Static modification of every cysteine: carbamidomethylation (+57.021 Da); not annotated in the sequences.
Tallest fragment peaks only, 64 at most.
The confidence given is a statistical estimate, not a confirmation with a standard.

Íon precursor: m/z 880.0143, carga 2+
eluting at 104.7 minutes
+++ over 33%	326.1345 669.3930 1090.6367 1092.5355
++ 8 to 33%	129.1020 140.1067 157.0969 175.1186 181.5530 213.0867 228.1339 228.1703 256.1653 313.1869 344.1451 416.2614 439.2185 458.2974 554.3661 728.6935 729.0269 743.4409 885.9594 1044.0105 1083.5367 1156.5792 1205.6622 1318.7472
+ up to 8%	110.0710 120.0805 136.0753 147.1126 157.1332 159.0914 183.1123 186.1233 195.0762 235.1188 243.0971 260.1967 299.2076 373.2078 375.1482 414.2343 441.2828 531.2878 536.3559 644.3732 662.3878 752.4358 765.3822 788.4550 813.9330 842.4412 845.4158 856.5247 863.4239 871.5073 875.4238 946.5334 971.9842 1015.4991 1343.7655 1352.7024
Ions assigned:
| m/z | ion |
|---|---|
| 175.12 | y1 +R |
| 416.26 | y3 +QL |
| 531.29 | y4 +D |
| 644.37 | y5 +L |
| 743.44 | y6 +V |
| 856.52 | y7 +L |
| 1090.64 | y9 +PH |
| 1205.66 | y10 +D |
| 1318.75 | y11 +L |
| 752.44 | y13++ +GK |
| 256.17 | b2 +K(prop)A |
| 313.19 | b3 +G |
| 441.28 | b4 +K |
| 554.37 | b5 +L |
| 669.39 | b6 +D |
| 1343.77 | b12 |
| 536.36 | b5-H2O |
| 157.13 | a1 |
| 228.17 | a2 |
| 871.51 | precursor-NH3++ |
| 299.21 | internal-GKL |
| 414.23 | internal-GKLD |
| 110.07 | immonium H |
Best hit: K(prop)AGKLDPHLVLDQLR (prob. 85%)
Modifications: propionylation on K1; Formula: C79H135N23O22; Error: -0.7 ppm; Share of listed intensity explained: 39%; Bond coverage: 11 of 14; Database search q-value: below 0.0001; Organism: Homo sapiens; Precursor neutral mass: 1758.014 Da

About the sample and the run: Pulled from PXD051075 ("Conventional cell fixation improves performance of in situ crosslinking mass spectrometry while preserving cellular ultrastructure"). Organisms in this study: Escherichia coli and Homo sapiens. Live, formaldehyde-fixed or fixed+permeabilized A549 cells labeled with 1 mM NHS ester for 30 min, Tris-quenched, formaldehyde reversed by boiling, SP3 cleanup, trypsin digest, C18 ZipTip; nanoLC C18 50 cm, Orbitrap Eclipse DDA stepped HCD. Recorded for this sample: strain: A549; material: cells; treatment: no fixation; dose: 1 mM labeling reagent; time: 30 min labeling; medium: Ham's F-12K with 10% FBS. The proteins underwent trypsin digestion. Acquisition: HCD on Orbitrap Eclipse.